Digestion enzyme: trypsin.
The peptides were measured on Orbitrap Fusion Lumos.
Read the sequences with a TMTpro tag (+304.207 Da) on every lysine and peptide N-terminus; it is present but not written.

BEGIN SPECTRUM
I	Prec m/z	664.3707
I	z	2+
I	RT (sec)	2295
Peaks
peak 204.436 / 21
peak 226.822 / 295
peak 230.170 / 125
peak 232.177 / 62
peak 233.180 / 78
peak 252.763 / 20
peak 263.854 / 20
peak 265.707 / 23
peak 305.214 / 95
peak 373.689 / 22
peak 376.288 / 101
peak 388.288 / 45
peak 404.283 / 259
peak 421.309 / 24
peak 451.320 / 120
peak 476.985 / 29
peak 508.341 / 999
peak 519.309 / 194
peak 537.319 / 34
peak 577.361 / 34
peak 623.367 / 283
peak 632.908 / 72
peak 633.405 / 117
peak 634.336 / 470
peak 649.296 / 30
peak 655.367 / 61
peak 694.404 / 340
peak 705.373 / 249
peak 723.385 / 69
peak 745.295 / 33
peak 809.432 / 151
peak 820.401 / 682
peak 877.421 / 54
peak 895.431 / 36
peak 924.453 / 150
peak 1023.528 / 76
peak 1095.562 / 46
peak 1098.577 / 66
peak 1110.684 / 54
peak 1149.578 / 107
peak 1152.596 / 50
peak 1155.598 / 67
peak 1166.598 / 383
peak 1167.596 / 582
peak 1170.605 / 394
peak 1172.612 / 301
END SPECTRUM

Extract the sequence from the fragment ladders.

The precursor sits at m/z 664.3707 with charge 2+, so the neutral mass is 1326.727 Da.

The y series is read from the C-terminus and starts from water plus a proton (19.018):
y1 451.320: +432.302 = K(+304.21)
y2 508.341: +57.021 = G
y3 623.367: +115.026 = maybe D
y4 694.404: +71.037 = A
y5 809.432: +115.028 = D
y6 924.453: +115.021 = D
Taking the last y ion from MH+ leaves 403.28 = V with the terminal +304.21

The b ladder begins at 1.007 (a proton) and is read from the N-terminus:
b1 404.283: +403.276 = V with the terminal +304.21
b2 519.309: +115.026 = D
b3 634.336: +115.027 = D
b4 705.373: +71.037 = A
b5 820.401: +115.028 = maybe D
b6 877.421: +57.020 = G
The gap from the last b ion to the whole peptide (MH+, less water) is 432.30, which corresponds to K(+304.21)

Putting the steps together: VDDA<115.028>GK. This is not a full sequence.

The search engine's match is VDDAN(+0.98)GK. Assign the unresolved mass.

115.028 = N(+0.98) (calculated 115.027)
Its calculated mass is 1326.728 Da, and the precursor gives 1326.727.

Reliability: 0.99
What each peak is: y2 (508.341) | b5 (820.401) | b3 (634.336) | y4 (694.404) | y3 (623.367) | b1 (404.283) | b4 (705.373) | b2 (519.309) | y5 (809.432) | y6 (924.453) | y1 (451.320) | a1 (376.288) | cleaved tag (305.214) | precursor-H2O^2+ (655.367) | b6 (877.421)